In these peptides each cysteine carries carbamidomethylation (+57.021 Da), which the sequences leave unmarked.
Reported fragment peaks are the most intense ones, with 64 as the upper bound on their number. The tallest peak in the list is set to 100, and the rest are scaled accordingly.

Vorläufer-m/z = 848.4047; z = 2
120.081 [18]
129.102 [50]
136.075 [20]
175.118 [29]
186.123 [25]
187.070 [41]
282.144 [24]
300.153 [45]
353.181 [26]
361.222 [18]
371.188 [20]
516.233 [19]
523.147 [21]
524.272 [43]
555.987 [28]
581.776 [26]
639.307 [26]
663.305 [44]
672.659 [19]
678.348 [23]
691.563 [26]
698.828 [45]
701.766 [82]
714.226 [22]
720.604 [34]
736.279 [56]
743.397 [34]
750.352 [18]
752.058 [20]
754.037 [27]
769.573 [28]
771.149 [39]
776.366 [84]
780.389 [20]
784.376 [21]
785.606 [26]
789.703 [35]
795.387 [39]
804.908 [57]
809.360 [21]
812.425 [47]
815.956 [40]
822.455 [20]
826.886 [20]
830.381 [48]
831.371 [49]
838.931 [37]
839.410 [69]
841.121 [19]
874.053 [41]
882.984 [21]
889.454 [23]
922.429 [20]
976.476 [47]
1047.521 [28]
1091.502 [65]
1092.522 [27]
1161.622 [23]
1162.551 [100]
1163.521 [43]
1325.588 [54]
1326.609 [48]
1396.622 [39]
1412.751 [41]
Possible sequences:
1) EGIAYADSIHDYVSR (high, 99%)
Chemical formula: C74H110N20O26 | Precursor mass error: +2.8 ppm | Cleavages seen: 12 of 14 | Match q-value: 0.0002 | Order not fixed by the main ion series: E1-G2, V13-S14
Fragment matches:
  175.118 y1
  361.222 y3
  524.272 y4
  639.307 y5
  776.366 y6
  889.454 y7
  976.476 y8
  1091.502 y9
  1162.551 y10
  581.776 y10^2
  1325.588 y11
  663.305 y11^2
  1396.622 y12
  698.828 y12^2
  187.070 b2
  300.153 b3
  371.188 b4
  282.144 b3-18
  353.181 b4-18
  516.233 b5-18
  839.410 parent-18^2
  136.075 immonium Y

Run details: The proteins underwent trypsin digestion. Mass spectrometer: LTQ Orbitrap Elite. Fragmentation method: HCD.